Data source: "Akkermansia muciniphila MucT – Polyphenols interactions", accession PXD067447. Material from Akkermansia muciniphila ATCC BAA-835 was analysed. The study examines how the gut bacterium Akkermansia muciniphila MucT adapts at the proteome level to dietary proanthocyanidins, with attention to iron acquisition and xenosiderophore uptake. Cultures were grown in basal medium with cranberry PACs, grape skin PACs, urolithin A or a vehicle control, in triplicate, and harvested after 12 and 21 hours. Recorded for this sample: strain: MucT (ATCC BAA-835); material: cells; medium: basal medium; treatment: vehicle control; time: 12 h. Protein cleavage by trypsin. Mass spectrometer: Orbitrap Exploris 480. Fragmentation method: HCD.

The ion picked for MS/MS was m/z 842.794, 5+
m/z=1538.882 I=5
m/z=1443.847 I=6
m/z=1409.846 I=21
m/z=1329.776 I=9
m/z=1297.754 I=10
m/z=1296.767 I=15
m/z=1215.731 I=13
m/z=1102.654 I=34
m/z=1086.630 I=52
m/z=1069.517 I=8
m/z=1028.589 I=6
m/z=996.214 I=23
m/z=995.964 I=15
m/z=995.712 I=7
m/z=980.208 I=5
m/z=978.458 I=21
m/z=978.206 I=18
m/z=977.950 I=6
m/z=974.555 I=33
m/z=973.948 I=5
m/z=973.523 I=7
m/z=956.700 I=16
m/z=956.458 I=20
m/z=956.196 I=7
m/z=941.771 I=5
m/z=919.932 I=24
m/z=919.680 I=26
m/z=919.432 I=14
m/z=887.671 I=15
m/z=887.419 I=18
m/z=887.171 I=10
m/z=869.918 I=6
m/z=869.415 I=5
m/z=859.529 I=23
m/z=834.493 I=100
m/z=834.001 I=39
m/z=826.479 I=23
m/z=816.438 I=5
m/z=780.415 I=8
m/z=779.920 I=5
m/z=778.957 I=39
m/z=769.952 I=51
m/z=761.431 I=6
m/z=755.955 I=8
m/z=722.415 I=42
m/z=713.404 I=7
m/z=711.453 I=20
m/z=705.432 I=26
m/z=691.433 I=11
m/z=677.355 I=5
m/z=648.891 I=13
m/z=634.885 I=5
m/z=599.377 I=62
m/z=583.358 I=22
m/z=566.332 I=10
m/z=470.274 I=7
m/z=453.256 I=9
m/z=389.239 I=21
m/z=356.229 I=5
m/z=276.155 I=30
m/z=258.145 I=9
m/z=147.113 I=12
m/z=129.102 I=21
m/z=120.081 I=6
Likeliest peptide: ETASFEALRPSSDM[+15.9949]VGLEHAFNLATRENEEWSPSEEK
Confidence in the match: tentative
Precursor neutral mass: 4208.934 Da
Fragment ions:
* 120.08 = F immonium
* 129.10 = y(1)-H2O
* 147.11 = y(1)
* 258.15 = y(2)-H2O
* 276.16 = y(2)
Likely also present: KINNLKDFLPLLEK (2+), giving b(3) 356.23, y(3) 389.24, b(4) 470.27, b(5) 583.36, y(5) 599.38, b(6) 711.45, b(7) 826.48, y(7) 859.53, y(8) 974.56, b(9) 1086.63, y(9) 1102.65, y(10) 1215.73, b(11) 1296.77, y(11) 1329.78, b(12) 1409.85